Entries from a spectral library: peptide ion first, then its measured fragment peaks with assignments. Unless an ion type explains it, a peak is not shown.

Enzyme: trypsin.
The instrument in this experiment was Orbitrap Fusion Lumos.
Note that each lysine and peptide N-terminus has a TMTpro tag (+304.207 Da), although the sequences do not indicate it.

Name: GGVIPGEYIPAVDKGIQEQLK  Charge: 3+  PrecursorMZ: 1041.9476
136.075 4 imm Y
284.124 8 internal PGE
305.215 5 tag ion
362.237 5 b1
419.256 7 b2
447.189 10 internal PGEY
451.321 19 y1
490.331 10 a3
518.326 47 b3
560.272 5 internal PGEYI
564.403 9 y2
603.415 7 a4
631.410 100 b4
692.464 8 y3
776.492 13 y8 2+
776.991 15 y8 2+ isotope
785.484 2 b6
815.497 3 internal PAVDK
821.504 6 y4
834.004 4 y9 2+
914.527 12 b7
949.566 11 y5
959.077 3 y12-NH3 2+
967.583 13 y12 2+
1036.278 5 precursor-NH3 3+
1077.589 14 b8
1119.671 7 y7
1190.673 16 b9
1191.676 17 b9 isotope
1247.209 4 y17 2+
1934.169 7 y12
1935.163 12 y12 isotope
ID confidence: 0.99

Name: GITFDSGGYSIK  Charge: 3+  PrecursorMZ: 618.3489
120.081 16 imm F
136.075 33 imm Y
305.214 21 tag ion
451.320 100 y1
475.320 24 b2
548.372 93 a3
564.404 30 y2
576.368 32 b3
651.436 38 y3
723.435 11 b4
838.463 22 b5
925.494 7 b6
982.512 7 b7
1039.539 25 b8
ID confidence: 0.99

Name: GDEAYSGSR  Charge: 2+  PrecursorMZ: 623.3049
136.076 14 imm Y
175.119 19 y1
245.125 8 y2-NH3
262.152 5 y2
302.147 10 y3-NH3
305.215 2 tag ion
316.115 4 internal DEA
319.173 7 y3
362.237 4 b1
389.178 14 y4-NH3
406.204 9 y4
451.186 2 internal EAYS
477.263 26 b2
479.180 2 internal DEAY
552.240 7 y5-NH3
569.266 7 y5
578.312 5 a3
606.306 26 b3
614.298 17 precursor-H2O 2+
640.305 45 y6
649.347 7 a4
677.343 49 b4
751.337 11 y7-H2O
752.321 3 y7-NH3
769.347 100 y7
812.411 9 a5
840.407 22 b5
866.369 3 y8-H2O
867.349 3 y8-NH3
884.373 9 y8
909.433 5 b6-H2O
927.441 9 b6
966.458 3 b7-H2O
984.462 5 b7
ID confidence: 0.99